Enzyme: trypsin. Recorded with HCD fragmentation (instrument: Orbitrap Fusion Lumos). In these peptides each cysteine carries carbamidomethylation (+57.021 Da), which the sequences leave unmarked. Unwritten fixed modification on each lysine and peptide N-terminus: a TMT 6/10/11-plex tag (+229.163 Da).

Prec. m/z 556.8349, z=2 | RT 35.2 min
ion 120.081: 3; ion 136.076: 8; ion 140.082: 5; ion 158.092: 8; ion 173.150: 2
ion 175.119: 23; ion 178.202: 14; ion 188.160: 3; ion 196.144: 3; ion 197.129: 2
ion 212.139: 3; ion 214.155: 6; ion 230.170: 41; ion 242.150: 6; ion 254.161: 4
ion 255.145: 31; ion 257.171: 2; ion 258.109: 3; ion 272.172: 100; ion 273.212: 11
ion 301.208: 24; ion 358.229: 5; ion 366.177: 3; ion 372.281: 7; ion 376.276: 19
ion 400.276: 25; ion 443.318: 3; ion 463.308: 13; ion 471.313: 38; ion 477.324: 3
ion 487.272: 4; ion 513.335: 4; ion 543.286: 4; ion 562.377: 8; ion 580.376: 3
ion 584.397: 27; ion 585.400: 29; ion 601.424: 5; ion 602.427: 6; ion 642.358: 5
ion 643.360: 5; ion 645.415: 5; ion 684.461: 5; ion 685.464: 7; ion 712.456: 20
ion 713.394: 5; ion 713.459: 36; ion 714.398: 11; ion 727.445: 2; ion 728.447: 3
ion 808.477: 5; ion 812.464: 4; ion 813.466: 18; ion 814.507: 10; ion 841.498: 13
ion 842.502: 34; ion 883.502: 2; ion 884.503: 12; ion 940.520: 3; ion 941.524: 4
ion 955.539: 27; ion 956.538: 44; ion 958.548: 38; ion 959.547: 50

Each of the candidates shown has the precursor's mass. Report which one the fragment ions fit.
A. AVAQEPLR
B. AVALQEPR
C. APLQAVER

B. Totals of matched b and y ions: 7 for A, 11 for B and 3 for C.

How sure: confident, 99%
Explained peaks: 272.172 y2 | 230.170 cleaved tag | 471.313 b3 | 255.145 y2-NH3 | 584.397 b4 | 400.276 b2 | 301.208 b1 | 175.119 y1 | 712.456 b5 | 841.498 b6 | 273.212 a1 | 158.092 y1-NH3 | 372.281 a2 | 642.358 y5 | 684.461 a5 | 713.394 y6 | 812.464 y7 | 254.161 y2-H2O | 443.318 a3